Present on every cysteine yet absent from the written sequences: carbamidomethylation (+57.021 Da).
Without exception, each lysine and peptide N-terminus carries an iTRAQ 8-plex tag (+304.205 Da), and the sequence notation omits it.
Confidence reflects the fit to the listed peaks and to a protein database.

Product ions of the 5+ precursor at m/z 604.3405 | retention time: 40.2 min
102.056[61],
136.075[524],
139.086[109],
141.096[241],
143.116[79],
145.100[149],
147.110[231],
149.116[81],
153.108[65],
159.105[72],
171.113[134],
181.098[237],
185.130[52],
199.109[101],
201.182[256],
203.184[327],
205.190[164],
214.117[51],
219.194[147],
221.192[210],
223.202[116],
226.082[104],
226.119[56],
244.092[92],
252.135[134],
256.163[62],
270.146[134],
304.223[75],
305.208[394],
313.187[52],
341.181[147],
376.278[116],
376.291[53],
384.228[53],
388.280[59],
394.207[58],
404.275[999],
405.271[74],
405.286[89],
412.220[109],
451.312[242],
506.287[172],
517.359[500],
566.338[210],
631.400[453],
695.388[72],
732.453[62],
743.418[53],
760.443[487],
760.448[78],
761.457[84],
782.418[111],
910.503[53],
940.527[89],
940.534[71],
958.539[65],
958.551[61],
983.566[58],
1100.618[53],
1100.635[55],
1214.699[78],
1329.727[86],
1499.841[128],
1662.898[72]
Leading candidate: VINEPTAAALAYGLDKSEDK
Conf.: high
Mass error: -6.2 ppm | Backbone bonds with an ion: 14 of 19 | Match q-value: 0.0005 | Protein match: Stress-70 protein, mitochondrial (Hspa9, P38647) | Protein's organism: Mus musculus
Ions assigned:
| m/z | ion |
|---|---|
| 404.275 | b1 |
| 136.075 | imm. Y |
| 517.359 | b2 |
| 631.400 | b3 |
| 305.208 | intact tag |
| 451.312 | y1 |
| 566.338 | y2 |
| 341.181 | internal PTAA |
| 1499.841 | y8 |
| 782.418 | y4 |
| 1329.727 | y6 |
| 1214.699 | y5 |
| 760.448 | b4 |
| 695.388 | y3 |
| 1662.898 | y9 |
| 940.534 | b6-H2O |
| 256.163 | internal AAL |
| 732.453 | a4 |
| 958.551 | b6 |
| 376.291 | a1 |
| 1100.618 | b8 |
| 743.418 | b4-NH3 |
| 214.117 | internal AAA |

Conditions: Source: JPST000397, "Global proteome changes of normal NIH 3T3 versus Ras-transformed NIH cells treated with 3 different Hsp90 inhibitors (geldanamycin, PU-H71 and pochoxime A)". Organism: Mus musculus. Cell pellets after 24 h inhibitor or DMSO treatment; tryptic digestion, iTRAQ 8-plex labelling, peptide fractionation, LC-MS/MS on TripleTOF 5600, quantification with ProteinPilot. The digest was prepared with trypsin. Acquisition was done on TripleTOF 5600.